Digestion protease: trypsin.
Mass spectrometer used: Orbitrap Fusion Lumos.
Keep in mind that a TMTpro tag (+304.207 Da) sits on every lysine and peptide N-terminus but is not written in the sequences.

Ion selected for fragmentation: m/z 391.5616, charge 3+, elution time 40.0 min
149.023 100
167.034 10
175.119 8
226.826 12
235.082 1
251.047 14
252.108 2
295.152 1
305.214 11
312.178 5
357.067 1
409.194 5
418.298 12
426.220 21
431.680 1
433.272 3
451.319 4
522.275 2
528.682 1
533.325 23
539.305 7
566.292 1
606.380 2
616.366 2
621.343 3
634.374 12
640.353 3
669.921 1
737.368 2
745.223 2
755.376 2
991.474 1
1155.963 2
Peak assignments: b2 (533.33); y3 (426.22); b3 (634.37); b1 (418.30); intact tag (305.21); y1 (175.12); y4 (539.31); y3-17 (409.19); y2 (312.18); y5 (640.35); a3 (606.38); y4-17 (522.28); y6 (755.38); b3-18 (616.37); y6-18 (737.37); y2-17 (295.15)
Suggested sequence: LN[+0.9840]TINHR
Certainty: high, 99%
Other contenders: none
Calculated mass: 1171.6634 Da | Precursor error: -0.4 ppm | Explained intensity: 43% | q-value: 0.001 | Neutral mass: 1171.663 Da